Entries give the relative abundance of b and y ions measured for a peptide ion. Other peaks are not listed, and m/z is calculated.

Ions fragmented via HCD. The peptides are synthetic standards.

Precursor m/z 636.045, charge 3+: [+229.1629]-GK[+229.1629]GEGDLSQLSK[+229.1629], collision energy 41
287.192 3.0 "b1+",
322.728 2.0 "b2++",
351.239 2.0 "b3++",
376.276 21.0 "y1+",
415.760 9.0 "b4++",
444.271 3.0 "b5++",
452.787 4.0 "y6++",
463.308 45.0 "y2+",
501.785 100.0 "b6++",
558.327 10.0 "b7++",
576.392 23.0 "y3+",
601.843 15.0 "b8++",
665.872 14.0 "b9++",
704.450 7.0 "y4+",
722.414 3.0 "b10++",
791.482 11.0 "y5+",
830.514 3.0 "b4+",
887.535 2.0 "b5+",
904.567 10.0 "y6+",
1002.562 15.0 "b6+",
1076.615 3.0 "y8+",
1115.646 3.0 "b7+",
1202.678 2.0 "b8+",
1262.679 2.0 "y10+",
1330.737 2.0 "b9+"

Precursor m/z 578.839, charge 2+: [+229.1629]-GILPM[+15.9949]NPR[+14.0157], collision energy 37
189.135 13.0 "y1+",
286.187 20.0 "y2+",
287.192 21.0 "b1+",
400.230 5.0 "y3+",
400.276 47.0 "b2+",
513.360 100.0 "b3+",
610.413 4.0 "b4+",
644.318 6.0 "y5+",
757.448 6.0 "b5+",
870.487 1.0 "y7+",
871.491 7.0 "b6+"

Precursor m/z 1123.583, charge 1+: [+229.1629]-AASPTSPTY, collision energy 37
182.081 4.0 "y1+",
283.129 13.0 "y2+",
301.207 61.0 "b1+",
372.244 88.0 "b2+",
380.182 26.0 "y3+",
459.276 100.0 "b3+",
467.214 8.0 "y4+",
556.329 3.0 "b4+",
657.377 33.0 "b5+",
665.314 4.0 "y6+",
744.409 21.0 "b6+",
942.509 2.0 "b8+"

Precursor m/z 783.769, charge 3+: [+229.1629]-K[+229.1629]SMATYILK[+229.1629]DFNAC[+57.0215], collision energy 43
179.048 64.0 "y1+",
250.086 11.0 "y2+",
294.218 9.0 "b1++",
337.734 32.0 "b2++",
403.254 55.0 "b3++",
438.772 56.0 "b4++",
489.296 100.0 "b5++",
570.828 73.0 "b6++",
587.428 23.0 "b1+",
627.370 27.0 "b7++",
674.460 9.0 "b2+",
683.912 6.0 "b8++",
805.501 16.0 "b3+",
862.541 11.0 "b9++",
876.538 22.0 "b4+",
920.055 12.0 "b10++",
977.585 24.0 "b5+",
983.482 18.0 "y6+",
1096.566 18.0 "y7+",
1140.649 17.0 "b6+",
1209.650 4.0 "y8+",
1253.733 14.0 "b7+",
1366.817 6.0 "b8+",
1372.713 4.0 "y9+"

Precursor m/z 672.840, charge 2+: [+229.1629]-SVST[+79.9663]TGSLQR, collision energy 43
175.119 100.0 "y1+",
303.178 11.0 "y2+",
317.202 72.0 "b1+",
416.271 54.0 "b2+",
503.294 20.0 "y4+",
560.315 10.0 "y5+",
661.363 22.0 "y6+"

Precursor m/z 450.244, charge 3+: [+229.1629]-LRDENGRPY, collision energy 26
182.081 23.9 "y1+",
250.181 15.2 "b2++",
279.134 100.0 "y2+",
307.695 73.9 "b3++",
343.254 13.0 "b1+",
372.216 26.1 "b4++",
429.238 26.1 "b5++",
435.235 13.0 "y3+",
457.748 21.7 "b6++",
492.257 50.0 "y4+",
535.799 32.6 "b7++",
606.299 76.1 "y5+",
735.342 47.8 "y6+"

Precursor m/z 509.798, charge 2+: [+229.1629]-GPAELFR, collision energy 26
175.119 83.0 "y1+",
287.192 21.0 "b1+",
322.187 7.0 "y2+",
435.271 64.0 "y3+",
455.282 9.0 "b3+",
584.324 100.0 "b4+",
697.408 91.0 "b5+",
732.404 20.0 "y6+",
844.477 75.0 "b6+"

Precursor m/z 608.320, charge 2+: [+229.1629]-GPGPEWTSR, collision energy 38
175.119 58.0 "y1+",
262.151 11.0 "y2+",
287.192 55.0 "b1+",
363.199 7.0 "y3+",
384.244 2.0 "b2+",
388.190 2.0 "y6++",
441.266 32.0 "b3+",
465.227 6.0 "y8++",
549.278 54.0 "y4+",
667.361 100.0 "b5+",
678.321 3.0 "y5+",
775.373 14.0 "y6+",
832.395 8.0 "y7+",
853.441 26.0 "b6+",
929.448 44.0 "y8+",
954.488 14.0 "b7+"

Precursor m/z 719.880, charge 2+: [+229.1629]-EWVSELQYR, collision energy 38
175.119 82.0 "y1+",
338.182 15.0 "y2+",
359.213 100.0 "b1+",
466.241 7.0 "y3+",
545.292 41.0 "b2+",
579.325 34.0 "y4+",
644.361 31.0 "b3+",
708.367 5.0 "y5+",
731.393 19.0 "b4+",
795.400 22.0 "y6+",
860.435 51.0 "b5+",
894.468 16.0 "y7+",
973.519 20.0 "b6+",
1080.547 31.0 "y8+",
1101.578 11.0 "b7+",
1264.641 6.0 "b8+"

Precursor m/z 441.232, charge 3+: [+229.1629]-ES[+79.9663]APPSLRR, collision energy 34
166.114 3.0 "y2++",
175.119 74.0 "y1+",
222.656 7.0 "y3++",
266.172 2.0 "y4++",
314.698 33.0 "y5++",
331.220 15.0 "y2+",
359.213 18.0 "b1+",
363.224 100.0 "y6++",
398.743 38.0 "y7++",
444.304 8.0 "y3+",
526.211 8.0 "b2+",
531.336 28.0 "y4+",
574.289 2.0 "b8++",
597.248 9.0 "b3+",
628.389 60.0 "y5+",
725.442 7.0 "y6+"

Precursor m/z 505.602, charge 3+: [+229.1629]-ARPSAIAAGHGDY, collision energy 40
182.081 12.0 "y1+",
229.158 3.0 "b2++",
297.108 3.0 "y2+",
321.200 1.0 "b4++",
356.719 4.0 "b5++",
413.261 10.0 "b6++",
448.779 28.0 "b7++",
457.308 1.0 "b2+",
484.298 30.0 "b8++",
491.188 2.0 "y4+",
512.809 100.0 "b9++",
825.514 1.0 "b6+",
896.552 2.0 "b7+",
1024.610 3.0 "b9+"

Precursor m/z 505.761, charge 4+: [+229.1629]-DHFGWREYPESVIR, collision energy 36
175.119 55.0 "y1+",
241.632 29.0 "b2++",
288.203 32.0 "y2+",
315.166 5.0 "b3++",
343.514 4.0 "b6+++",
343.677 7.0 "b4++",
345.197 65.0 "b1+",
350.703 10.0 "y6++",
386.528 23.0 "b7+++",
387.271 24.0 "y3+",
436.716 1.0 "b5++",
440.882 24.0 "b8+++",
473.233 3.0 "b9+++",
474.303 100.0 "y4+",
482.256 99.0 "b2+",
496.756 1.0 "y8++",
514.767 12.0 "b6++",
516.247 2.0 "b10+++",
574.807 4.0 "y9++",
579.288 58.0 "b7++",
603.346 43.0 "y5+",
629.324 4.0 "b3+",
660.820 81.0 "b8++",
667.846 12.0 "y10++",
686.346 4.0 "b4+",
696.357 71.0 "y11++",
700.399 31.0 "y6+",
709.346 2.0 "b9++",
769.891 29.0 "y12++",
773.867 17.0 "b10++",
817.383 7.0 "b11++",
863.462 7.0 "y7+",
872.425 2.0 "b5+",
992.505 7.0 "y8+"

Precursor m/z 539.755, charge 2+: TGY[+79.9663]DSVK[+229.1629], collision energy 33
159.076 25.0 "b2+",
376.276 100.0 "y1+",
402.106 23.0 "b3+",
475.344 30.0 "y2+",
489.231 5.0 "y6++",
517.133 13.0 "b4+",
562.376 33.0 "y3+",
604.165 2.0 "b5+",
677.403 30.0 "y4+",
920.433 11.0 "y5+",
977.454 2.0 "y6+"

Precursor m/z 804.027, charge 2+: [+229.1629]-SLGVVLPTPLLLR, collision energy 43
175.119 89.0 "y1+",
288.203 15.0 "y2+",
317.202 100.0 "b1+",
401.287 9.0 "y3+",
430.286 30.0 "b2+",
487.308 83.0 "b3+",
514.371 2.0 "y4+",
586.376 84.0 "b4+",
611.424 16.0 "y5+",
685.445 73.0 "b5+",
712.472 2.0 "y6+",
798.529 44.0 "b6+",
809.524 25.0 "y7+",
895.581 1.0 "b7+",
922.608 13.0 "y8+",
996.629 9.0 "b8+",
1021.677 13.0 "y9+",
1120.745 4.0 "y10+",
1177.767 16.0 "y11+",
1290.851 8.0 "y12+",
1432.934 2.0 "b12+"